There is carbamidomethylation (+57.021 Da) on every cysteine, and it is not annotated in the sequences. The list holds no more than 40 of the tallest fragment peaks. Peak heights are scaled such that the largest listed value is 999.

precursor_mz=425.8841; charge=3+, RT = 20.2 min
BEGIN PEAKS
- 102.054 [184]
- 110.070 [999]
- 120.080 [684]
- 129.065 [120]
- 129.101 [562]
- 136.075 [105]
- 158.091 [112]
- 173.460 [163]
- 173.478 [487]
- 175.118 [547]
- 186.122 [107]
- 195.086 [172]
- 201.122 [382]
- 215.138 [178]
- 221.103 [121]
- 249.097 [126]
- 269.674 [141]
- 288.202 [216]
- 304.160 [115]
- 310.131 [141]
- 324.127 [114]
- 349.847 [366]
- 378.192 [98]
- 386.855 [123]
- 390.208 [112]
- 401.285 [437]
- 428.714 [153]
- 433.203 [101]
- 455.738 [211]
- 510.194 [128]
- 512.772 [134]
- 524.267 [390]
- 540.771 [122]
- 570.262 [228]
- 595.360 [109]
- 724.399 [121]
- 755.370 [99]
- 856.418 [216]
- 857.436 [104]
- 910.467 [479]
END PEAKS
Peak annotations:
ion	m/z
y1+	175.12
y2+	288.20
y3+	401.29
y4++	269.67
y5+	595.36
y6+	724.40
y8+	910.47
y8++	455.74
y8+++	304.16
y9++	524.27
y9+++	349.85
y1-NH3+	158.09
a2+	201.12
HG internal	195.09
EHG internal	324.13
immonium E	102.05
immonium H	110.07
Ranking: {"VEHGEEGHLIR": "fairly confident, 90%"}
Modified residues: none
Calculated monoisotopic mass: 1274.6367 Da
Mass error: -4.9 ppm
Explained intensity: 54%
Bond coverage: 8 of 10
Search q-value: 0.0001
Measured neutral mass: 1274.630 Da
Order not fixed by the main ion series: V1-E2, G4-E5

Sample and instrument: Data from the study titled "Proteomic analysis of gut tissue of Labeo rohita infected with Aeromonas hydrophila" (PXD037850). Sample from Labeo rohita. Sample details: material: intestine tissue; treatment: vehicle (PBS injection); time: 48 hours post infection. Enzymatic digestion was performed using trypsin. Recorded with HCD fragmentation (instrument: Orbitrap Fusion).